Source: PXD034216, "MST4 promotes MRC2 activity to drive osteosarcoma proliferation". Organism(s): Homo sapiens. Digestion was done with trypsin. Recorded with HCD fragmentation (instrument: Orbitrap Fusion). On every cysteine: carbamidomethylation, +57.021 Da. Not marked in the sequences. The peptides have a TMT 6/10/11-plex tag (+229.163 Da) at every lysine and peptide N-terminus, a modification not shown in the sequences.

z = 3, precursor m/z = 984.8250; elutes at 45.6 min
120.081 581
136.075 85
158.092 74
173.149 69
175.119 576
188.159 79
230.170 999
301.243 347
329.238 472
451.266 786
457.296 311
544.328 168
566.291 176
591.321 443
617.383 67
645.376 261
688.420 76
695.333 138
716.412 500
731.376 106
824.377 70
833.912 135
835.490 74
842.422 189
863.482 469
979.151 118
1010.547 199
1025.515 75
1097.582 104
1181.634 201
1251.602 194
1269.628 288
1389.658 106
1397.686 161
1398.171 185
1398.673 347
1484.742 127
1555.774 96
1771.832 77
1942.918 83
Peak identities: y1 +R at 175.12 | y3 +YI at 451.27 | y4 +D at 566.29 | y5 +E at 695.33 | y6 +E at 824.38 | y7 +K at 1181.63 | y7++ at 591.32 | y10 +STD at 1484.74 | y12++ +QA at 842.42 | y15 +SGD at 1942.92 | b1 +V at 329.24 | b2 +Q at 457.30 | b3 +S at 544.33 | b4 +T at 645.38 | b5 +A at 716.41 | b6 +F at 863.48 | b7 +F at 1010.55 | b8 +S at 1097.58 | b10 +GD at 1269.63 | b11 +Q at 1397.69 | b15 at 1771.83 | b19++ at 1251.60 | y1-NH3 at 158.09 | y12-NH3++ at 833.91 | a1 at 301.24 | a4 at 617.38 | a5 at 688.42 | a6 at 835.49 | precursor-NH3+++ at 979.15 | internal DKEE at 731.38 | F immonium at 120.08 | Y immonium at 136.08 | tag ion at 230.17
Hits: {"VQSTAFFSGDQASTDKEEDYIR": "99%"}
PTMs: only the fixed ones
Chemical formula: C123[13C]8H200N30[15N]2O45
Monoisotopic mass: 2951.4554 Da
Taxon: Homo sapiens
Neutral mass: 2951.453 Da
Order not fixed by the main ion series: G9-D10, S13-D15, Y20-I21